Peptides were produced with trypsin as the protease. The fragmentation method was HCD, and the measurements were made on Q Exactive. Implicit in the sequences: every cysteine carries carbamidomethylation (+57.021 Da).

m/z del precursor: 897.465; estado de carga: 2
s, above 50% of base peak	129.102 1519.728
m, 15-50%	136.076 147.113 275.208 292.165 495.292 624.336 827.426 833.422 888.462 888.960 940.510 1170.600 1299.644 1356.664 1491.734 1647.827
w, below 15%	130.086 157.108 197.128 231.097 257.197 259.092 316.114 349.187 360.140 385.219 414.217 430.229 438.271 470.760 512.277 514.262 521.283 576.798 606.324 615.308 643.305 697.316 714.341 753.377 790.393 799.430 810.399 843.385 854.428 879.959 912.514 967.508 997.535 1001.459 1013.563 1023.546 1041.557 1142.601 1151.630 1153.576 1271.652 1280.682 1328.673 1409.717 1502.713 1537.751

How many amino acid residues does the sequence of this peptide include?
Peptide length = 15 residues.

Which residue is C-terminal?
The residue is lysine (K).

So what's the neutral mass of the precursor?
1792.915 Da, where the mass equals 2 times (m/z − 1.00728).

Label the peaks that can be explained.
y_1+	147.113
y_2+	275.208
y_3+	438.271
y_4+	495.292
y_5+	624.336
y_6+	753.377
y_7+	854.428
y_8+	967.508
y_10+	1151.630
y_11+	1280.682
y_12+	1409.717
b_3+	385.219
b_4+	514.262
b_5+	643.305
b_6+	714.341
b_7+	827.426
b_7++	414.217
b_8+	940.510
b_8++	470.760
b_9+	1041.557
b_9++	521.283
b_10+	1170.600
b_11+	1299.644
b_12+	1356.664
b_13+	1519.728
b_14+	1647.827
y_1-H2O+	129.102
y_1-NH3+	130.086
y_2-H2O+	257.197
y_5-H2O+	606.324
b_6-NH3+	697.316
b_7-NH3+	810.399
b_9-H2O+	1023.546
b_9-H2O++	512.277
b_10-NH3+	1153.576
b_10-H2O++	576.798
b_13-NH3+	1502.713
a_5+	615.308
a_7+	799.430
a_8+	912.514
a_9+	1013.563
a_10+	1142.601
a_11+	1271.652
a_12+	1328.673
a_13+	1491.734
parent-H2O++	888.462
parent-NH3++	888.960
int(TE)	231.097
int(EE)	259.092
int(YK)	292.165
int(EEG)	316.114
int(GYK)	349.187
int(TEE)	360.140
immonium Y	136.076

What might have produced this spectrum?
RVEEEAILTEEGYKK
Reliability: very strong
Alternative assignments: none found